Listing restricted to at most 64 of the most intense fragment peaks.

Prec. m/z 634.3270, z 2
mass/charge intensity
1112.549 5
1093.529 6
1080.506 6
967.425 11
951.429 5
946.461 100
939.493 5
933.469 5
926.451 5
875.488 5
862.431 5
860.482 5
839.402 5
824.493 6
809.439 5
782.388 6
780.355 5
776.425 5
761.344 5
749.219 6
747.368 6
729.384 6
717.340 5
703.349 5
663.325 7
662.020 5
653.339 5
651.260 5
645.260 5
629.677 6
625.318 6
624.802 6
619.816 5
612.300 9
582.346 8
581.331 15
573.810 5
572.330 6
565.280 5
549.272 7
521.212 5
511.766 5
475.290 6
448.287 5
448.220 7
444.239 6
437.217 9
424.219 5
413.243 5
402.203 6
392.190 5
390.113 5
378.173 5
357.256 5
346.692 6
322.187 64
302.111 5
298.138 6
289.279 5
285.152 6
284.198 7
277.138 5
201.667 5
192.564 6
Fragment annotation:
y2 +FR: 322.187
y3 +D: 437.217
y8^2+: 549.272
b2 +(+57.02)-IL: 284.198
b3 +E: 413.243
b7: 946.461
b8 +F: 1093.529
y7-17: 967.425
y8-17: 1080.506
p-18^2+: 625.318
ID: (+57.02)-ILEFDRDFR
Confidence: fairly confident
Calculated monoisotopic mass: 1266.6357 Da; Matched intensity: 42%; Backbone bonds with an ion: 6 of 8; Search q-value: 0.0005; Neutral mass: 1266.639 Da; Order taken from the database: F4-R6

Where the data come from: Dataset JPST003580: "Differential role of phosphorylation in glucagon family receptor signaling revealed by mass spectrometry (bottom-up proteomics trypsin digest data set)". Sample: Homo sapiens. Sample details: strain: FreeStyle 293-F; material: cells; treatment: glucagon (1-29); dose: 1 µM; time: 10 min. Protease for the digest: trypsin.